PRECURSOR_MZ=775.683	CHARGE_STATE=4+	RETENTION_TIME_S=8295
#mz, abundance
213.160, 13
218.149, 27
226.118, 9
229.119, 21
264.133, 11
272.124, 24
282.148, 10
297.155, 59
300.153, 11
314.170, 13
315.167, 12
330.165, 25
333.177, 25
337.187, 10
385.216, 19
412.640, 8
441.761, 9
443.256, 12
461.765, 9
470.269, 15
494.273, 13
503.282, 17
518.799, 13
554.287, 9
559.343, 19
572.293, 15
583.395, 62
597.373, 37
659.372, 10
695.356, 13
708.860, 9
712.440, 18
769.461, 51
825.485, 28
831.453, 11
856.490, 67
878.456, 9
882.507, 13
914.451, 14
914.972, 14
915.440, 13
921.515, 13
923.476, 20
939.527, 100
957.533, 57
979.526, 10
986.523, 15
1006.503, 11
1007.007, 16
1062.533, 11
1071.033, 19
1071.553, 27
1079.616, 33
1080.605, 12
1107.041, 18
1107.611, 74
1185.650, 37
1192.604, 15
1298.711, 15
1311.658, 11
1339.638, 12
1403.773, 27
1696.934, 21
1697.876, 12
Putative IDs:
  RLDLVIDGGPAPAQPTTVIDLTSGEPVLVR, probability 99%
Modifications: none | Theoretical neutral mass: 3098.6976 Da | Backbone bonds with an ion: 15 of 29 | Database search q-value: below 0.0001 | Species: Cupriavidus metallidurans | Residues the ladder does not order: R1-D3, L4-V5, I6-D7, P12-Q14, P15-V18, D20-L21, P26-R30
Annotated peaks: {"int LV": 213.160, "int QP": 226.118, "int LD": 229.119, "int PTT-H2O": 282.148, "int PAQ": 297.155, "int PTT": 300.153, "int DLT": 330.165, "int PAPA": 337.187, "b3": 385.216, "b8++": 441.761, "b9++": 470.269, "b10++": 518.799, "y5": 583.395, "b5": 597.373, "y6": 712.440, "y7": 769.461, "b7": 825.485, "y8": 856.490, "b8": 882.507, "b9-H2O": 921.515, "b9": 939.527, "y9": 957.533, "a11": 1079.616, "b11": 1107.611, "y11": 1185.650, "y12": 1298.711, "b14": 1403.773, "y16": 1696.934}

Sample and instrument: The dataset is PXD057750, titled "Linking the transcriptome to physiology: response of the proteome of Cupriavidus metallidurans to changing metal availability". The sample was prepared from Cupriavidus metallidurans CH34. Sample details: medium: Tris-buffered mineral salt medium with sodium gluconate. Enzyme: trypsin. The instrument in this experiment was Orbitrap Exploris 480; ions were fragmented by HCD.